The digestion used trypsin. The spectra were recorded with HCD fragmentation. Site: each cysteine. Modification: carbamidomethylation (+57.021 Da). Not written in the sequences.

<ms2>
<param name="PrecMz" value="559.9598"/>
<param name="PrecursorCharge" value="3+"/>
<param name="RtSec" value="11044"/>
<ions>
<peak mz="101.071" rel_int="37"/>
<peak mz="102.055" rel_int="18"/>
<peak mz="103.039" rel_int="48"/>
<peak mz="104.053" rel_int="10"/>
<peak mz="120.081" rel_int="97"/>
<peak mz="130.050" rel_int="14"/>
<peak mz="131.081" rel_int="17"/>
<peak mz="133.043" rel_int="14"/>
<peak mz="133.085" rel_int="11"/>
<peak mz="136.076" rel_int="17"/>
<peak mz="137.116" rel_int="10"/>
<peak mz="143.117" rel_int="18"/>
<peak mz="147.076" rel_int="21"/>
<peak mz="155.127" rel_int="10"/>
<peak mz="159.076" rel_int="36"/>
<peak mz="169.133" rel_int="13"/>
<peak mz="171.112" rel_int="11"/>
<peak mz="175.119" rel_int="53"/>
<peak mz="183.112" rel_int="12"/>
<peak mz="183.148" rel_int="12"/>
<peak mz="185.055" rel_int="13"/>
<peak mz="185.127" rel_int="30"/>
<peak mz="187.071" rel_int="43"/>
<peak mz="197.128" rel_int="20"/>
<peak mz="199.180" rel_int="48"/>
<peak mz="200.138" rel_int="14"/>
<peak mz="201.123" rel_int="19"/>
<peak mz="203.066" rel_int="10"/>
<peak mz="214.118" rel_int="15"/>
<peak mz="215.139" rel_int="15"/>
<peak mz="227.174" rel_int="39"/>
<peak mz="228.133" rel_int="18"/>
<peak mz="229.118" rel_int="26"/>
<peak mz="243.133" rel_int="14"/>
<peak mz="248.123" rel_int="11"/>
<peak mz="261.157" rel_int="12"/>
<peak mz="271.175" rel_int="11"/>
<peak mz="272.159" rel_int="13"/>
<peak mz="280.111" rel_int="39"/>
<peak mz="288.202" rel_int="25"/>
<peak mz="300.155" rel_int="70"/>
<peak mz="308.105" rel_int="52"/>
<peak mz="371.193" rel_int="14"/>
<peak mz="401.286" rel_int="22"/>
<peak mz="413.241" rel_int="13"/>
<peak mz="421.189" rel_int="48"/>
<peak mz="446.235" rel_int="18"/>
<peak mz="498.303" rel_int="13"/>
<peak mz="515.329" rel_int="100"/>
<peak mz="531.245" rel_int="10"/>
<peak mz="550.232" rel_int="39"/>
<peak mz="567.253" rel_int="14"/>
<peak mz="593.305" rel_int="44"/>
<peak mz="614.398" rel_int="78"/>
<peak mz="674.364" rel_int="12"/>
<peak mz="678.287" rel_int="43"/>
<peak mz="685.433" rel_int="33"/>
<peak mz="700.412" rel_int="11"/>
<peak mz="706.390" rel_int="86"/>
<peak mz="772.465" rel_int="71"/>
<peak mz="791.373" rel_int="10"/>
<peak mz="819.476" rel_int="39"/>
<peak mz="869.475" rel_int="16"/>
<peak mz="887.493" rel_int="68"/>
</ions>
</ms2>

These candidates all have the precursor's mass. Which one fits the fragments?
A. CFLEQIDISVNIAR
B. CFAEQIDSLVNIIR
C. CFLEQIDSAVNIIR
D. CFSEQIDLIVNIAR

CFLEQIDSAVNIIR, candidate C.

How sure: very strong
Fragment ions:
101.071	immonium Q
102.055	immonium E
120.081	immonium F
131.081	internal SA-CO
133.043	a1
143.117	internal AV-CO
159.076	internal SA
171.112	internal AV
175.119	y1
185.055	internal DS-H2O
199.180	internal II-CO
200.138	internal NI-CO
201.123	internal ID-CO
203.066	internal DS
214.118	internal VN
215.139	internal LE-CO
227.174	internal II
228.133	internal NI
229.118	internal ID
243.133	internal LE
261.157	internal FL
271.175	y2-NH3
280.111	a2
288.202	y2
308.105	b2
371.193	internal LEQ
401.286	y3
421.189	b3
498.303	y4-NH3
515.329	y4
550.232	b4
614.398	y5
678.287	b5
685.433	y6
772.465	y7
791.373	b6
869.475	y8-H2O
887.493	y8